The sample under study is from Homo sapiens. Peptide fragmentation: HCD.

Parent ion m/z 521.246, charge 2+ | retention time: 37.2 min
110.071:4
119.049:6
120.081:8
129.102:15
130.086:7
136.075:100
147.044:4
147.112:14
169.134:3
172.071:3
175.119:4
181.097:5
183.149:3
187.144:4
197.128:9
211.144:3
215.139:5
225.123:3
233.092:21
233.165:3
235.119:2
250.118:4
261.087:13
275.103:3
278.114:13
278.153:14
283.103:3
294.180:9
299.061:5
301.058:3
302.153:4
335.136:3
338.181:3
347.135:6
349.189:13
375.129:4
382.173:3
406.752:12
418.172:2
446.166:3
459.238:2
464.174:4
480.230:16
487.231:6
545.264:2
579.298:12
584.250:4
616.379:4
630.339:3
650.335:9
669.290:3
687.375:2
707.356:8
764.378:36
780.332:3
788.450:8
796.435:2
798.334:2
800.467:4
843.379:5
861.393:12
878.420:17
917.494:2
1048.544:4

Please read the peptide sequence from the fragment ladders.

The uncharged mass of the precursor at m/z 521.246 (2+) is 1040.477 Da.

The y ladder begins at 19.018 (water plus a proton) and is read from the C-terminus:
y1 147.112: +128.094 = K
y2 278.153: +131.041 = M
y3 349.189: +71.036 = A
y4 480.230: +131.041 = M
y5 579.298: +99.068 = V
y6 650.335: +71.037 = A
y7 707.356: +57.021 = G
y8 764.378: +57.022 = G
y9 878.420: +114.042 = N
Subtract the last y ion from the whole peptide (MH+): 163.06 = Y

b series, read from the N-terminus, starting from a proton (1.007):
b2 278.114: +277.107 = tentatively N + Y, order unknown
b3 335.136: +57.022 = G

Spectrum assigned to YNGGAVMAMK (calc. 1040.478 Da).

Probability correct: 0.99
Peak annotations: 129.102: y1-H2O | 130.086: y1-NH3 | 136.075: imm Y | 147.112: y1 | 172.071: NG internal | 250.118: a2 | 261.087: b2-NH3 | 278.114: b2 | 278.153: y2 | 302.153: AVM internal | 335.136: b3 | 349.189: y3 | 375.129: b4-NH3 | 446.166: b5-NH3 | 480.230: y4 | 579.298: y5 | 650.335: y6 | 707.356: y7 | 764.378: y8 | 861.393: y9-NH3 | 878.420: y9